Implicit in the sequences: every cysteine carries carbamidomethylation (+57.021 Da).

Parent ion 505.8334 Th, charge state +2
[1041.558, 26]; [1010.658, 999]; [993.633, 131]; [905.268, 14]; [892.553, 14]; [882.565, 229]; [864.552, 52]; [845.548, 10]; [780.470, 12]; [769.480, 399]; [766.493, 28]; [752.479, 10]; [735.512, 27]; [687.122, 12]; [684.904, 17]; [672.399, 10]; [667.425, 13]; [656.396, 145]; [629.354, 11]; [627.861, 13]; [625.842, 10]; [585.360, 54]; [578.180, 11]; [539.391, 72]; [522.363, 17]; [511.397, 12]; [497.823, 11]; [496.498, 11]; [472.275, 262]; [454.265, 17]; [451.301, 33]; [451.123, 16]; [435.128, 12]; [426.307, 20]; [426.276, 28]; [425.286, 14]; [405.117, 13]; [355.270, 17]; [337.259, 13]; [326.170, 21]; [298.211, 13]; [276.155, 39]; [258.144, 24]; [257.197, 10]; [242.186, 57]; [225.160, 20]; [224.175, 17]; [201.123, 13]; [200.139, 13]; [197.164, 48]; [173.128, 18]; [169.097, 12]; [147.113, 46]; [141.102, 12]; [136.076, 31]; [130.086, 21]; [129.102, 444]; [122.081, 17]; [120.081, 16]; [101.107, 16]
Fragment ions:
| m/z | ion |
|---|---|
| 1010.66 | p |
| 129.10 | y1-H2O |
| 769.48 | y7 |
| 472.28 | y4 |
| 882.57 | y8 |
| 656.40 | y6 |
| 539.39 | b5 |
| 242.19 | b2 |
| 585.36 | y5 |
| 864.55 | b8 |
| 147.11 | y1 |
| 276.16 | y2 |
| 735.51 | b7 |
| 258.14 | y2-H2O |
| 326.17 | internal PVE |
| 130.09 | y1-NH3 |
| 225.16 | b2-NH3 |
| 426.31 | b4 |
| 522.36 | b5-NH3 |
| 224.18 | b2-H2O |
| 454.27 | y4-H2O |
| 355.27 | b3 |
| 101.11 | a1 |
| 337.26 | b3-H2O |
| 298.21 | internal LLA |
| 511.40 | a5 |
Proposed peptide: KLLAIPVEK (99%)
Molecular formula: C48H87N11O12
Bond coverage: 7 of 8
Species: Homo sapiens
Order taken from the database: P6-V7

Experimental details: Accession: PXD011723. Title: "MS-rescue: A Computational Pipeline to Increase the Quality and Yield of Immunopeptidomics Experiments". The sample comes from Homo sapiens. Immunopeptidomics of the Jurkat T-cell leukemia line, in which HLA class I peptides were isolated after cell lysis with different detergents at concentrations above or below their critical micelle concentration. The data serve to test a computational pipeline that refines peptide-spectrum assignment using the HLA allele binding specificities of the cell line. Recorded for this sample: strain: Jurkat; material: cells; health: T-cell acute lymphoblastic leukemia; treatment: lysis with sodium deoxycholate; dose: 0.25% (w/v); extract: HLA class I immunoprecipitation (W6/32); fraction: pooled odd fractions. Was there a digestion step? No, the peptides were measured without protease treatment. The instrument was Orbitrap Fusion Lumos.